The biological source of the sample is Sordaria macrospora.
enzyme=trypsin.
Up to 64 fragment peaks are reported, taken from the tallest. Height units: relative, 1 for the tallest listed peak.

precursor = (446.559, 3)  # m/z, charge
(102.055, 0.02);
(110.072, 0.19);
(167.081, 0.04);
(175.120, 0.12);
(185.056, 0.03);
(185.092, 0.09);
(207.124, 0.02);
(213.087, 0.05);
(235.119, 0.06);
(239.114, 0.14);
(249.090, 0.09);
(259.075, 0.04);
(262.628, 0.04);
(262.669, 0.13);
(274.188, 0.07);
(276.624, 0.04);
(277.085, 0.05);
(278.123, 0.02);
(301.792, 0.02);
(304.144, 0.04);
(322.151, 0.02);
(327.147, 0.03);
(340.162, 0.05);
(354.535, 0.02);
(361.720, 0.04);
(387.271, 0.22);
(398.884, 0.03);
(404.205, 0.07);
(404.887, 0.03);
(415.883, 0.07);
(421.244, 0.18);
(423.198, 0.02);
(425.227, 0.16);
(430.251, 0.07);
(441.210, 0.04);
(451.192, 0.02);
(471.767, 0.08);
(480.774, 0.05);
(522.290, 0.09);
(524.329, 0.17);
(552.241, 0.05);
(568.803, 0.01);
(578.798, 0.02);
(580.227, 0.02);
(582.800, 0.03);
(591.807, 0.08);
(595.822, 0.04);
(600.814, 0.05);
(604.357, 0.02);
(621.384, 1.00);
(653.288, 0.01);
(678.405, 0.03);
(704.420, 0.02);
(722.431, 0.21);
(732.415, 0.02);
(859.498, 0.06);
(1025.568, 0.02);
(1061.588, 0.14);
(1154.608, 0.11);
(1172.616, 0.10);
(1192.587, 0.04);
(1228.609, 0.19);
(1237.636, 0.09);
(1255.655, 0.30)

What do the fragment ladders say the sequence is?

Precursor m/z = 446.559, charge = 3+, neutral mass = 1336.655 Da.

In the y series, reading runs from the C-terminus and begins at water plus a proton (19.018):
y1 175.120: +156.102 = R
y2 274.188: +99.068 = V
y3 387.271: +113.083 = L/I
y4 524.329: +137.058 = H
y5 621.384: +97.055 = P
y6 722.431: +101.047 = T
y7 859.498: +137.067 = H
y9 1061.588: +202.090 = a gap, perhaps A + M, or T + T
Delta (MH+ - last y): 276.07 = a gap, perhaps E + M(+15.99)

From these steps alone: {276.07}{202.090}HTPHLVR. Mass does not tell L from I, so L stands for either.

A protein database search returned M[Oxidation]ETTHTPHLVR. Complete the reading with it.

276.07 Da is M[Oxidation]E, whose residues add up to 276.078.
202.090 Da is TT, whose residues add up to 202.095.
Total: 1336.656 Da calculated, 1336.655 Da from the precursor.

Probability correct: 99%
Labelled peaks:
  175.120 y1 +R
  274.188 y2 +V
  387.271 y3 +L
  524.329 y4 +H
  262.669 y4²⁺
  621.384 y5 +P
  722.431 y6 +T
  361.720 y6²⁺
  859.498 y7 +H
  430.251 y7²⁺
  480.774 y8²⁺ +T
  1061.588 y9 +T
  354.535 y9³⁺
  595.822 y10²⁺ +E
  277.085 b2 +M[Oxidation]E
  604.357 y5-NH3
  704.420 y6-H2O
  421.244 y7-H2O²⁺
  471.767 y8-H2O²⁺
  522.290 y9-H2O²⁺
  1172.616 y10-H2O
  213.087 b2-CH4SO
  259.075 b2-H2O
  552.241 b5-CH4SO
  653.288 b6-CH4SO
  249.090 a2
  425.227 precursor-CH4SO³⁺
  207.124 int. PH-CO
  235.119 int. PH
  239.114 int. TH
  322.151 int. TTH-H2O
  340.162 int. TTH
  441.210 int. TTHT
  102.055 Imm-E
  110.072 Imm-H